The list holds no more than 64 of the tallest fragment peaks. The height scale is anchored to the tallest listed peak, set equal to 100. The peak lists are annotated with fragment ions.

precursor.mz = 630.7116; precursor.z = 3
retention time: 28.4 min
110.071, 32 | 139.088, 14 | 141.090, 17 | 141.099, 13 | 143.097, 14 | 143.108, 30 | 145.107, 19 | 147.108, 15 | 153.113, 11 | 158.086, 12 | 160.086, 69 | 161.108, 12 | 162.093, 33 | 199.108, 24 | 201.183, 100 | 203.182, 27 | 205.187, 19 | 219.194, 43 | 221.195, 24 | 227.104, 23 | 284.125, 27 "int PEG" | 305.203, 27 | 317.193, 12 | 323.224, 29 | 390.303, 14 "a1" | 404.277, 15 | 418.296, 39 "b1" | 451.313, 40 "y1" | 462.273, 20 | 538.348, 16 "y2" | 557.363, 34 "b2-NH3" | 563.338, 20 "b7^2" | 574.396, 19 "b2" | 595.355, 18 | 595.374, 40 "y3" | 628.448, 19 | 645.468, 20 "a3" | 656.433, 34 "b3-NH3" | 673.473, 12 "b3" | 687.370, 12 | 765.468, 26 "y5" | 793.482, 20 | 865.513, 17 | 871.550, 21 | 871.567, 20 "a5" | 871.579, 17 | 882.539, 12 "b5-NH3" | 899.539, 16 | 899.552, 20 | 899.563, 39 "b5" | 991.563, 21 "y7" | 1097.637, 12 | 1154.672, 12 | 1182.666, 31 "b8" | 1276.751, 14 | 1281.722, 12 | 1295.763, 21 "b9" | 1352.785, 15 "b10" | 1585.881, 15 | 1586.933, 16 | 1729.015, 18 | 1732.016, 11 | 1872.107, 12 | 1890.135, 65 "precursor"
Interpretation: [iTRAQ8plex]-LRVPEPEGLGSK[iTRAQ8plex]
P(correct): 99%
Mods: an iTRAQ 8-plex tag on the N-terminus and an iTRAQ 8-plex tag on K12
Formula: C70[13C]14H144N22[15N]2O24
Monoisotopic mass: 1889.1196 Da
Bond coverage: 9 of 11
Protein's organism: Mus musculus
Residues the ladder does not order: P4-E5, P6-E7

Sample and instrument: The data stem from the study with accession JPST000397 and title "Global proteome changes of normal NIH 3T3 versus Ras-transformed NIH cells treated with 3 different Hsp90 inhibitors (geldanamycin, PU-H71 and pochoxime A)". Derived from Mus musculus. Sample conditions: material: cultured fibroblast cells; time: 24 h treatment; medium: DMEM with 10% fetal bovine serum; mixed in run: normal NIH-3T3 and Ras-transformed NIH-3T3 cells treated with vehicle (DMSO), geldanamycin, PU-H71 or pochoxime A. Digestion protease: trypsin. These spectra were measured on TripleTOF 5600.